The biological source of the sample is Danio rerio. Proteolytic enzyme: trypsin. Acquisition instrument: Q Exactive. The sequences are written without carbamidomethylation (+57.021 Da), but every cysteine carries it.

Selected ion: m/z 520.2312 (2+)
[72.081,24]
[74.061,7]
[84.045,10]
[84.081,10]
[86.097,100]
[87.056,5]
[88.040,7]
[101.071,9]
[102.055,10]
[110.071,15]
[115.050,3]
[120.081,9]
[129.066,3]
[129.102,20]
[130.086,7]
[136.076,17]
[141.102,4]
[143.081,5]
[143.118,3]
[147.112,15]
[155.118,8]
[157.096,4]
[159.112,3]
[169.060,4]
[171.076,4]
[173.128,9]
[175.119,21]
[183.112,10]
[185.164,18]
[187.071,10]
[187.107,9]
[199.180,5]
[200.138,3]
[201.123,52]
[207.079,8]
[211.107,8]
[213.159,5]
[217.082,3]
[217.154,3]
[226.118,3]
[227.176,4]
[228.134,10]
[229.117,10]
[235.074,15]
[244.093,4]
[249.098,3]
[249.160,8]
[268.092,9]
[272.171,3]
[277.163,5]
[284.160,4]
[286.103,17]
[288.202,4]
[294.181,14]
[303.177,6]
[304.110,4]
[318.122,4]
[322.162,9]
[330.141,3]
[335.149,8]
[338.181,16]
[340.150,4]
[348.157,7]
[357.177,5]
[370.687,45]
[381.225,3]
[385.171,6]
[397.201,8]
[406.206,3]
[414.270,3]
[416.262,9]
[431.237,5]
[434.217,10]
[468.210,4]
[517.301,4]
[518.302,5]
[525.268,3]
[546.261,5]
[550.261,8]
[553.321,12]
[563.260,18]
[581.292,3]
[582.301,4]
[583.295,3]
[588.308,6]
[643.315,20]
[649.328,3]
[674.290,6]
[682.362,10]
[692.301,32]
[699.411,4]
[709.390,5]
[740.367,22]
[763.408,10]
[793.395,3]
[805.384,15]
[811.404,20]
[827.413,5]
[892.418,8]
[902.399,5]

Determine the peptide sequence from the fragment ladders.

Precursor: m/z 520.2312; charge: 2+; neutral mass: 1038.448 Da.

y ladder, read from the C-terminal end, beginning with water plus a proton (19.018):
y1 175.119: +156.101 = R
y2 335.149: +160.030 = C(+57.02)
y3 434.217: +99.068 = V
y4 563.260: +129.043 = E
y5 692.301: +129.041 = E
y6 805.384: +113.083 = L/I
y7 892.418: +87.034 = S
From the last y ion to the whole peptide (MH+): 147.04 = M(+15.99)

b series (read from the N-terminus; start 1.007, a proton):
b2 235.074: +234.067 = perhaps M(+15.99) + S (order unknown)
b3 348.157: +113.083 = L/I

M(+15.99)SIEEVCR is the matched peptide, and its calculated mass is 1038.447 Da. Caveat: nothing in these steps tells L from I.

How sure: confident
Marked peaks:
- y1, 175.12
- y2, 335.15
- y3, 434.22
- y4, 563.26
- y5, 692.30
- y6, 805.38
- y7, 892.42
- b2, 235.07
- b3, 348.16
- y2-NH3, 318.12
- y5-H2O, 674.29
- b2-CH4SO, 171.08
- b3-CH4SO, 284.16
- a2, 207.08
- immonium V, 72.08
- immonium E-H2O, 84.05
- immonium L/I, 86.10
- immonium E, 102.06